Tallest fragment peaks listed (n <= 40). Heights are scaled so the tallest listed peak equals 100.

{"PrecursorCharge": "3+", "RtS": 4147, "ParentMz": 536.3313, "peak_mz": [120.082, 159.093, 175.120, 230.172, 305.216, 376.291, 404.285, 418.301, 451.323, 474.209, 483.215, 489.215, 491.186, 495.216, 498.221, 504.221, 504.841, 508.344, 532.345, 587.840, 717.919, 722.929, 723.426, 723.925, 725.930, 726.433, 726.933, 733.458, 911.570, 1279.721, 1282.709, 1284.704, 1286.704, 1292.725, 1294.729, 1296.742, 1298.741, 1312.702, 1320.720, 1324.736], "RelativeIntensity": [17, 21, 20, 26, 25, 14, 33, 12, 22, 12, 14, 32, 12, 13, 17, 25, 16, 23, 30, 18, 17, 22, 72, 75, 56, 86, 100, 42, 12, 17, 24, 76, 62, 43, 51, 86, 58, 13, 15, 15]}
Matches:
#1 [TMTpro]-VQWRPQGK[TMTpro] (90%)
PTMs: a TMTpro tag on the N-terminus and a TMTpro tag on K8
Elemental formula: C61[13C]14H121N17[15N]4O17
Precursor mass error: +7.5 ppm
Matched intensity: 16%
Taxon: Mus musculus
Measured neutral mass: 1605.972 Da
Order not shown by the fragments: W3-R4, P5-Q6
Identified fragments: 733.46 is y4 | 404.29 is b1 | 532.35 is b2 | 305.22 is whole tag | 508.34 is y2 | 451.32 is y1 | 159.09 is immonium W | 376.29 is a1

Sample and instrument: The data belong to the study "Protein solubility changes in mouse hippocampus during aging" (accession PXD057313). The sample was obtained from Mus musculus. Recorded for this sample: run type: fraction series; material: hippocampus; fraction: 20. Digested with trypsin. Measured on Orbitrap Exploris 480 (HCD).